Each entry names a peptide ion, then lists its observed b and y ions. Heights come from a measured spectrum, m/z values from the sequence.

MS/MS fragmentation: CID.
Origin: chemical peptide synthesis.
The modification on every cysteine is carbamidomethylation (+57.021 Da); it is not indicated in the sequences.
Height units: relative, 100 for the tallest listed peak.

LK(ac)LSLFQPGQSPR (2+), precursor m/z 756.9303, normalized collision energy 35
272.172 4 y2
284.197 12 b2
359.204 13 y3
397.281 11 b3
484.313 4 b4
487.262 2 y4
544.284 3 y5
597.397 10 b5
615.336 2 y11^2+
641.337 100 y6
700.388 2 y12^2+
744.465 14 b6
769.395 28 y7
872.524 50 b7
916.464 39 y8
969.577 1 b8
1026.598 1 b9
1029.548 9 y9
1116.580 29 y10
1154.657 18 b10
1229.664 27 y11
1241.689 7 b11

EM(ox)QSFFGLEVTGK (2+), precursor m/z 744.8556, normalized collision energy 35
277.085 4 b2
305.182 15 y3
323.692 3 y6^2+
404.250 20 y4
405.144 4 b3
425.737 1 y8^2+
492.176 3 b4
499.271 5 y9^2+
533.293 43 y5
542.787 3 y10^2+
606.817 12 y11^2+
639.244 24 b5
646.377 11 y6
680.334 19 y12^2+
703.398 100 y7
786.313 5 b6
843.334 7 b7
850.467 95 y8
956.418 5 b8
997.535 33 y9
1084.567 21 y10
1085.461 13 b9
1184.529 5 b10
1212.626 17 y11
1285.577 4 b11
1342.598 3 b12
1359.661 3 y12

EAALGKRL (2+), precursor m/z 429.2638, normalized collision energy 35
201.087 12 b2
237.163 2 y4^2+
272.124 23 b3
285.666 2 b6^2+
288.203 11 y2
293.705 15 y5^2+
329.224 64 y6^2+
363.716 82 b7^2+
364.742 58 y7^2+
385.208 7 b4
416.298 12 y3
442.230 2 b5
473.319 100 y4
570.325 2 b6
586.404 34 y5
657.441 26 y6
726.426 4 b7

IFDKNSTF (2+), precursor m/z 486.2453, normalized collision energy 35
166.086 13 y1
261.160 31 b2
267.134 3 y2
376.187 5 b3
403.706 5 b7^2+
429.703 5 y7^2+
468.209 8 y4
504.282 1 b4
596.304 7 y5
618.325 2 b5
705.357 4 b6
711.331 100 y6
806.404 30 b7
858.399 22 y7

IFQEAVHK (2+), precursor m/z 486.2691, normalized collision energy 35
147.113 7 y1
261.160 30 b2
284.172 9 y2
356.193 13 y6^2+
383.240 10 y3
389.218 10 b3
413.216 4 b7^2+
429.727 68 y7^2+
454.277 26 y4
518.261 5 b4
583.320 36 y5
589.298 7 b5
688.366 6 b6
711.378 100 y6
825.425 24 b7
858.447 15 y7

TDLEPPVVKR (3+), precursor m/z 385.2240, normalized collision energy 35
217.082 18 b2
330.166 4 b3
348.232 70 y6^2+
412.753 12 y7^2+
459.209 3 b4
469.295 100 y8^2+
526.809 11 y9^2+
695.456 3 y6